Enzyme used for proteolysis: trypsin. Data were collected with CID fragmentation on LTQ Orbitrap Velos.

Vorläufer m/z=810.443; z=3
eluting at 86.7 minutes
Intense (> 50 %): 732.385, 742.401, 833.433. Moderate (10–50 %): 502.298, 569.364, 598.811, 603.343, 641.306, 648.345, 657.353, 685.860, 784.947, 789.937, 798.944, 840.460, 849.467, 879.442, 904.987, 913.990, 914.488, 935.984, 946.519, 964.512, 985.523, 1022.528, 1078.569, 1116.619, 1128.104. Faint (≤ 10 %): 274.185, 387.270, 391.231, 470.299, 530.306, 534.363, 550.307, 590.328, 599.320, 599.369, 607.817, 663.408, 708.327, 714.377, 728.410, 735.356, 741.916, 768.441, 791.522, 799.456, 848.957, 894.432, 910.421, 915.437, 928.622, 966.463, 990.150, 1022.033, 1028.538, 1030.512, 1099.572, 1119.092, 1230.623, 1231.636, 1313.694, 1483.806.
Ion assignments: y(2)+ (274.185), y(3)+ (387.270), b(5)+ (470.299), y(4)+ (502.298), y(9)++ (530.306), y(10)-NH3++ (550.307), b(6)+ (569.364), b(12)-H2O++ (598.811), y(5)+ (603.343), b(12)++ (607.817), b(13)-H2O++ (648.345), b(13)++ (657.353), b(14)++ (685.860), y(6)-H2O+ (714.377), y(6)+ (732.385), b(15)++ (742.401), b(16)-H2O++ (789.937), b(16)++ (798.944), y(7)+ (833.433), b(17)-H2O++ (840.460), b(17)++ (849.467), b(18)-H2O++ (904.987), b(18)++ (913.990), b(18)++ 13C (914.488), y(8)+ (946.519), b(19)++ (964.512), b(20)++ (1022.033), b(20)++ 13C (1022.528), y(19)-NH3++ (1028.538), b(21)++ (1078.569), y(10)+ (1116.619), b(22)-H2O++ (1119.092), b(22)++ (1128.104), b(13)+ (1313.694), b(15)+ (1483.806)
Match: VGSLLVN[Deamidated]Q[Deamidated]GDKTVGIITETDIVR
Reliability: very likely, 90%
Molecular formula: C105H181N27O38; Explained intensity: 78%; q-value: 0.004; Measured neutral mass: 2428.307 Da; Order not shown by the fragments: V1-L5, N7-T12